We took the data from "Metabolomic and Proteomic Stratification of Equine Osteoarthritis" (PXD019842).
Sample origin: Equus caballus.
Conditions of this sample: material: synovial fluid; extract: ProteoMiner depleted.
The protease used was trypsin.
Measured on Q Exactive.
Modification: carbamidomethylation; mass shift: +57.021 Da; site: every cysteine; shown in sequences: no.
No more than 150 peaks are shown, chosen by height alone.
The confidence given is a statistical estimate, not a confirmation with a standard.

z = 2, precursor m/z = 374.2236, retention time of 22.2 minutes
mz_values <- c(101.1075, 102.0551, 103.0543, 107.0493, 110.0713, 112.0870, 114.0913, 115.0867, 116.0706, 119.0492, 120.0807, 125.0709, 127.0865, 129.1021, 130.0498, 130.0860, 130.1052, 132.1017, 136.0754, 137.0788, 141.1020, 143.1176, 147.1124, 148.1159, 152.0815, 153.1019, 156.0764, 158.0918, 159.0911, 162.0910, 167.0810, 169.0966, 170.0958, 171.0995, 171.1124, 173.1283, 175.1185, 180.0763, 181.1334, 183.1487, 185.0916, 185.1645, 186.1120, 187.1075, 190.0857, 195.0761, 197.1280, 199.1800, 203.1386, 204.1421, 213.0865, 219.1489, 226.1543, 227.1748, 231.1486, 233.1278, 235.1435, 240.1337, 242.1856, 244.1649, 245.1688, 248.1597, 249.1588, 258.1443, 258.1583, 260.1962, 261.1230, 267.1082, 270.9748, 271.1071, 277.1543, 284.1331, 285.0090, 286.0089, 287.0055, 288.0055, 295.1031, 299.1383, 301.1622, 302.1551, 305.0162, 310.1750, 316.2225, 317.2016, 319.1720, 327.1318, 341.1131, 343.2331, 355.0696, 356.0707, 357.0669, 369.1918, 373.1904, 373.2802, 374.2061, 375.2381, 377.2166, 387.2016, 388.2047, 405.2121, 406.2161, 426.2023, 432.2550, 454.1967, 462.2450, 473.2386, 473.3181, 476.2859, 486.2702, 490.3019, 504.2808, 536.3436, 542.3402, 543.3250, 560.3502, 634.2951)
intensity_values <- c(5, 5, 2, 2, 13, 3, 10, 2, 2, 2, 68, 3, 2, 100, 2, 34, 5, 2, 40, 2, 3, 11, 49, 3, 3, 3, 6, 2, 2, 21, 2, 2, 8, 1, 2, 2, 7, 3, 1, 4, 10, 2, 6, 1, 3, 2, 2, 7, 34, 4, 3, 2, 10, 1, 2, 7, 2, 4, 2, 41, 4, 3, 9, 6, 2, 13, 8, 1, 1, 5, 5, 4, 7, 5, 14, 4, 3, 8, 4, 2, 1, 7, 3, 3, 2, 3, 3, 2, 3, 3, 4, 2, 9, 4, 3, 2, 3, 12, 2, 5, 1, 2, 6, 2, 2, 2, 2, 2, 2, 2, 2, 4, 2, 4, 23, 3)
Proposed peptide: GISFVPK
Chance of being right: 0.95
Modifications: none
Formula: C36H58N8O9
Calculated mass: 746.4327 Da
Share of listed intensity explained: 46%
Bond coverage: 5 of 6
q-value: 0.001
Organism: Equus caballus
Specificity: one end was not made by the enzyme
Explained peaks:
m/z 129.10: y(1)-H2O
m/z 120.08: imm. F
m/z 147.11: y(1)
m/z 244.16: y(2)
m/z 130.09: y(1)-NH3
m/z 387.20: b(4)-H2O
m/z 143.12: a(2)
m/z 226.15: y(2)-H2O
m/z 258.14: b(3)
m/z 405.21: b(4)
m/z 130.11: y(1)-H2O isotope
m/z 101.11: imm. K
m/z 245.17: y(2) isotope
m/z 240.13: b(3)-H2O
m/z 377.22: a(4)
m/z 153.10: b(2)-H2O
m/z 148.12: y(1) isotope
m/z 171.11: b(2)
m/z 490.30: y(4)
m/z 388.20: b(4)-H2O isotope
m/z 343.23: y(3)
m/z 486.27: b(5)-H2O
m/z 476.29: a(5)
m/z 504.28: b(5)
m/z 406.22: b(4) isotope